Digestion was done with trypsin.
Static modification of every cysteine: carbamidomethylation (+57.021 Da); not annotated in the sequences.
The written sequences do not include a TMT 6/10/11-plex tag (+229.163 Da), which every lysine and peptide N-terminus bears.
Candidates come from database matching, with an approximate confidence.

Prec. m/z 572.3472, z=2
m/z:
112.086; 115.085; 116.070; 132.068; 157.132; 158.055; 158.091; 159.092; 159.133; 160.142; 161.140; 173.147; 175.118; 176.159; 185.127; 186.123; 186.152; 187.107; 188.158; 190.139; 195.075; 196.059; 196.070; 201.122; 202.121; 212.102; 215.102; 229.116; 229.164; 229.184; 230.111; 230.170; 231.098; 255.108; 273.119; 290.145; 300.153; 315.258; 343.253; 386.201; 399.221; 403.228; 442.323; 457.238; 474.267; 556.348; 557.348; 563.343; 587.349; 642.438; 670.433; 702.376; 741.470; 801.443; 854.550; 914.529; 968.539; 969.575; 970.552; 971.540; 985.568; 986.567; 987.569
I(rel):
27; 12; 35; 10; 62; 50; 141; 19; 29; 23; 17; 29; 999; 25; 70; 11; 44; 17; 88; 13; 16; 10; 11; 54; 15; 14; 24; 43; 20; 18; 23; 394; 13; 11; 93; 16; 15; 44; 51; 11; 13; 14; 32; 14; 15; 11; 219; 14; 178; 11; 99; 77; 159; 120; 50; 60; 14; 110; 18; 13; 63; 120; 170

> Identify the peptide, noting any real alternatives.
IVDLALDR, 99%

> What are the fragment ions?
| m/z | ion |
|---|---|
| 175.118 | y1 |
| 230.170 | whole tag |
| 557.348 | b3 |
| 587.349 | y5 |
| 741.470 | b5 |
| 158.091 | y1-NH3 |
| 801.443 | y7 |
| 969.575 | b7 |
| 670.433 | b4 |
| 273.119 | y2-NH3 |
| 702.376 | y6 |
| 185.127 | LA internal |
| 157.132 | LA-CO internal |
| 201.122 | DL-CO internal |
| 343.253 | b1 |
| 854.550 | b6 |
| 315.258 | a1 |
| 229.116 | DL internal |
| 442.323 | b2 |
| 112.086 | R-NH3 immonium |
| 215.102 | VD internal |
| 159.092 | y1-NH3 iso1 |
| 187.107 | VD-CO internal |
| 290.145 | y2 |
| 300.153 | DLA internal |
| 474.267 | y4 |
| 563.343 | parent-H2O^2 |
| 457.238 | y4-NH3 |
| 403.228 | y3 |
| 399.221 | VDLA internal |
| 386.201 | y3-NH3 |
| 642.438 | a4 |

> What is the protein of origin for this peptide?
Tubulin alpha chain (HaLaN_12318, A0A699Z9R9, Haematococcus lacustris), residues 114 to 121 (other genes whose proteins hold it: 4).

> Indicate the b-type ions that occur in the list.
b1, b2, b3, b4, b5, b6 and b7.

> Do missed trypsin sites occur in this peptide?
No.

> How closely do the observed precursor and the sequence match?
The deviation from the calculated m/z of 572.3504 is -5.6 ppm.